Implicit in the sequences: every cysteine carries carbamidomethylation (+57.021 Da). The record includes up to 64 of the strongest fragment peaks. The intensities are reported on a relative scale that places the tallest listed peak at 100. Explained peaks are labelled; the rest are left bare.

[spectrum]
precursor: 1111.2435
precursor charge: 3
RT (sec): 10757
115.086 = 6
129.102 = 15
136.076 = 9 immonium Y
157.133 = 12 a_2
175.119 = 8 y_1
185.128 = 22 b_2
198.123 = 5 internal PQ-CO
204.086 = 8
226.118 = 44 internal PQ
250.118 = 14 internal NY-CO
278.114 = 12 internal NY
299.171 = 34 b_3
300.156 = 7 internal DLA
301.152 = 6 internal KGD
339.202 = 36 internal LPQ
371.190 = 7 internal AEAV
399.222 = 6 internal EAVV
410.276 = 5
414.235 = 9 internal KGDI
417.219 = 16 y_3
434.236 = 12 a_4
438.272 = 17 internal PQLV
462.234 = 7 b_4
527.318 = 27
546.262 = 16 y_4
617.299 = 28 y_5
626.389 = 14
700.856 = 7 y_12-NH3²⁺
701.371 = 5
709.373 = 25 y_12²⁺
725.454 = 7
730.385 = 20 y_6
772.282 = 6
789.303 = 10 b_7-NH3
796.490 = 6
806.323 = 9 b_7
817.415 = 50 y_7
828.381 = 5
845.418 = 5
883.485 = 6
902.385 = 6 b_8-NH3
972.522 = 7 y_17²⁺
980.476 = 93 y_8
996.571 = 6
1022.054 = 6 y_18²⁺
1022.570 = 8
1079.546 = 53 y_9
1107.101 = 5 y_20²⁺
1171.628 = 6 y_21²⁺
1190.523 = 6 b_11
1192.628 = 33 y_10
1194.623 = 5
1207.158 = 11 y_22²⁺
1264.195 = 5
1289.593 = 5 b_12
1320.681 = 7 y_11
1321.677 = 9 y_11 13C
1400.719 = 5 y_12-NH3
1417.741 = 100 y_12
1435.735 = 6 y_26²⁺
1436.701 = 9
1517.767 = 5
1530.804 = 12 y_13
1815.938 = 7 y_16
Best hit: LANYNDDLAEAVVKGDILPQLVYSLAEQNR
Confidence: firm, 99%
Monoisotopic mass: 3330.7096 Da; Matched intensity: 84%; Bond coverage: 23 of 29; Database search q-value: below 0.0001; Observed mass: 3330.709 Da

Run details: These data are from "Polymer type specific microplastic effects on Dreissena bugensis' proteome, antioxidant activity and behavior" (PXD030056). The biological material was derived from Dreissena rostriformis bugensis. Quagga mussels (Dreissena bugensis) were exposed for nine days to microplastic particles of polyamide, polyethylene terephthalate, polystyrene or polylactic acid, or to ground mussel shell as a natural particle control. Behaviour, antioxidant enzyme activity and the digestive gland proteome were compared between exposure groups. The digesting enzyme was trypsin. Data were collected on Q Exactive HF-X.